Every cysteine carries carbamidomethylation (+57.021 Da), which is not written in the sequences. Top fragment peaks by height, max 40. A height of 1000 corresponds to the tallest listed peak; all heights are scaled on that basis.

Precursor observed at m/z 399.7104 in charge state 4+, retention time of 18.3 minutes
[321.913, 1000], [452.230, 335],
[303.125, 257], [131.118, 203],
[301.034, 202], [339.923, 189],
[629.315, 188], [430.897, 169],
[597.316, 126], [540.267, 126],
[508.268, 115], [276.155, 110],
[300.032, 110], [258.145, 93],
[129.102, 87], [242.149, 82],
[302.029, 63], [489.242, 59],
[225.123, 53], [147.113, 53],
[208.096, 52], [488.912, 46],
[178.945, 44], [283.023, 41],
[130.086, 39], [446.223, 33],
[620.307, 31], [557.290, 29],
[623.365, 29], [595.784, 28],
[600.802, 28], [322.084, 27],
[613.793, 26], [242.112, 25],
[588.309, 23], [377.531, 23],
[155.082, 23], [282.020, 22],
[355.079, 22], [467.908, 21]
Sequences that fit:
#1 LQPGSPRKPPM(ox)DEK (confidence 90%)
Modifications: oxidation on M11
Formula: C68H114N20O22S
Theoretical neutral mass: 1594.8137 Da
Precursor mass error: -0.8 ppm
Measured neutral mass: 1594.812 Da
Residues the ladder does not order: L1-Q2, P6-D12
Annotation: y1-H2O (129.102), y1-NH3 (130.086), y1 (147.113), b2-NH3 (225.123), internal PGS (242.112), b2 (242.149), y2-H2O (258.145), y2 (276.155), y12 3+ (452.230), y9 2+ (557.290), y11-CH4SO 2+ (597.316), y10 2+ (600.802), y11-H2O 2+ (620.307), internal PGSPRK (623.365), y11 2+ (629.315)

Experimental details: The biological material was derived from Homo sapiens. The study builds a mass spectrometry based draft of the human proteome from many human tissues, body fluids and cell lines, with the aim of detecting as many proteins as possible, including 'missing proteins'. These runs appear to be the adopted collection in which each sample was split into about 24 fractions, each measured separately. Peptide fragmentation: HCD.